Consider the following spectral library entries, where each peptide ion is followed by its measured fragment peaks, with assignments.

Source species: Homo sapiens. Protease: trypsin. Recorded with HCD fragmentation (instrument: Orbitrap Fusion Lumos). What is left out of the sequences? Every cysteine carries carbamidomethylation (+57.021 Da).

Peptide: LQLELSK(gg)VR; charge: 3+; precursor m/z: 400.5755
141.065 74
167.082 67
175.118 278 y1+
197.128 73
201.645 73
214.154 146 a2+
215.139 230 LE-CO internal
225.123 324 b2-NH3+
242.150 999 b2+
243.134 505 LE internal
249.159 70
261.162 80
261.658 61
274.187 685 y2+
275.164 89
283.139 82
284.663 112
299.154 62
302.183 86 y4++
302.683 101
305.714 60
315.674 63
319.922 72
324.188 69
330.924 62
347.166 62
353.204 84
355.169 63
355.233 61 b3+
356.217 167 LEL internal
358.723 203 y5++
362.559 71
363.228 74
364.213 129
364.495 61
365.166 84
367.708 172
371.192 154 QLE internal
371.729 99
372.202 79
376.227 252
377.270 72
381.903 138
385.730 91
386.227 98
392.519 64
394.538 82
394.571 81 p-H2O+++
394.874 175
395.536 133
420.774 70
423.245 117 y6++
425.573 66
428.571 114
429.760 63
431.923 115
442.775 88
443.703 65
447.348 71
451.276 92
459.305 61
467.250 325 b4-NH3+
471.283 88
475.738 135
478.283 72
479.787 328 y7++
483.785 92
484.276 239 b4+
484.743 72
485.267 69
486.793 120
493.925 103
506.364 82
506.792 144
515.809 62
516.324 443 y3+
521.754 61
525.819 123
526.297 93
529.329 67
534.332 104
534.810 341 y8-H2O++
535.303 347 y8-NH3++
536.254 79
543.335 252
544.819 96
546.336 116
548.329 75
548.785 84
570.321 129
589.295 61
597.363 223 b5+
603.357 827 y4+
626.296 86
659.417 107
683.401 81
716.440 794 y5+
734.407 62
845.486 198 y6+
846.479 89
Assignment confidence: 99%

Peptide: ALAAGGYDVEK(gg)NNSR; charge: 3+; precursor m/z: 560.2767
143.081 80 AA internal
157.133 999 a2+
175.119 64 y1+
185.128 465 b2+
217.118 35
256.165 181 b3+
257.125 43 AAGG internal
262.150 76 y2+
299.208 38
313.189 37
321.163 40
336.119 65 GYD internal
371.189 37
376.193 70 y3+
393.141 40 GGYD internal
404.164 46
415.123 39
418.222 38
422.206 77 y6-H2O++
431.605 54
432.407 46
436.126 39
446.201 58
455.604 35
455.867 44
464.213 35
465.256 44
470.077 38
478.579 41
480.494 51
480.745 67 y7++
485.909 38
490.236 237 y4+
490.778 41
492.208 53
495.274 45
502.204 40
502.850 37
510.283 61
510.574 41
518.211 34
522.139 51
523.989 39
524.692 37
526.261 39
529.256 46 y8-H2O++
535.214 46
535.480 56
537.288 36
539.926 115
542.285 53
543.261 41
548.937 40
551.310 53
551.762 52
551.819 128
554.934 47
555.807 47
565.975 81
572.286 64
573.072 39
600.624 36
607.994 45
619.790 71 y9++
636.896 48
640.329 58
648.301 147 y10++
654.308 42
655.812 42
659.055 55
660.706 36
665.760 53
668.802 78
676.687 39
676.812 320 y11++
680.813 35
683.818 43
690.826 101
692.725 58
701.334 44
703.818 129 y12-NH3++
710.326 58
712.329 163 y12++
721.831 34
730.835 43
732.374 173 y5+
738.847 60 y13-H2O++
739.836 36
747.849 588 y13++
791.925 35
810.947 42
826.353 44
861.415 303 y6+
894.418 41
913.500 48
918.423 37
919.437 49
960.486 107 y7+
1075.516 229 y8+
1295.604 45 y10+
Assignment confidence: 99%

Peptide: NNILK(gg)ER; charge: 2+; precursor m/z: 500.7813
141.102 76
157.133 53
169.097 99
171.149 183
175.119 96 y1+
184.072 260
185.128 102
199.144 66
199.181 99
201.097 71 a2+
212.068 144 b2-NH3+
229.093 841 b2+
246.155 59
279.154 69
286.678 60
296.026 81
297.155 121
304.161 80 y2+
314.181 76 a3+
325.151 94 b3-NH3+
342.176 380 b3+
345.127 82
351.173 54
371.709 66
387.236 127
388.466 70
394.221 133
396.186 105
405.952 53
409.968 58
411.246 57
412.334 61
417.359 59
417.956 59
418.200 113
418.897 63
420.737 80
420.820 66
426.185 118
431.417 103
435.246 189 y6-NH3++
435.725 271
443.466 73
443.760 176 y6++
451.277 89
460.724 61
461.252 138
461.762 69
463.256 83
465.321 68
466.235 65
475.240 70
475.539 81
477.237 69
482.534 57
482.794 64
483.004 60
483.186 63
483.753 120
488.258 213
492.268 132 p-NH3++
493.233 56
497.243 59
498.228 58
506.288 71
542.278 82
546.299 357 y3+
546.936 63
554.273 62
564.272 58
564.692 91
578.266 61
583.298 79
595.820 62
608.768 63
617.884 117
618.307 66
622.299 67
624.273 79
641.301 56
659.383 999 y4+
665.902 104
666.380 56
669.367 67
670.345 54
697.399 65 b5+
701.368 60
722.306 66
756.385 59
772.467 487 y5+
775.390 68
820.521 60
853.419 53
854.422 57
870.443 66
871.458 60
886.509 76 y6+
897.480 66
936.497 69
1198.636 65
Assignment confidence: 99%

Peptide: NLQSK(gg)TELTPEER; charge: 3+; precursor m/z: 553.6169
155.119 120
175.118 255 y1+
200.139 563 a2+
213.087 118
228.134 262 b2+
265.631 496 y4++
300.657 105
316.156 239 y5++
345.242 113
356.193 184 b3+
375.720 159
388.472 121
389.218 122
390.178 136
411.458 145
414.215 202
414.707 142
419.208 126
428.214 154 y7-H2O++
431.704 116
431.737 278
433.725 113
434.748 126
447.816 117
454.204 112
458.500 134
458.930 123
460.436 184
461.287 109
466.962 138
468.740 147
474.915 162
483.096 234
487.784 125
488.110 384
492.242 134
493.412 142
495.283 160
495.546 120
496.251 107
500.624 173
501.296 114
501.622 213
505.760 259 b8-H2O++
506.338 162
517.811 250
518.257 146
525.275 234
529.192 121
530.257 999 y4+
530.776 131
533.596 131
533.781 130
533.933 161
535.766 261
536.176 110
536.282 143
538.951 162
541.908 235
544.763 366
547.965 123
548.271 231
561.695 129
562.392 130
568.908 275
580.307 216
591.181 187
610.578 147
614.192 300
614.785 193
631.304 239 y5+
634.265 199
634.363 194
643.821 130 y10-NH3++
653.664 116
655.647 120
657.344 183
664.341 129
671.798 115
676.362 166
682.411 147
684.371 111
685.372 137
690.325 134
699.338 147
702.348 106
707.844 231 y11-NH3++
710.330 106
735.165 116
739.842 173
744.390 132 y6+
748.406 108
763.385 149
818.420 125
864.458 116
873.433 168 y7+
918.485 107
974.475 183 y8+
975.491 115
1134.590 126
Assignment confidence: 99%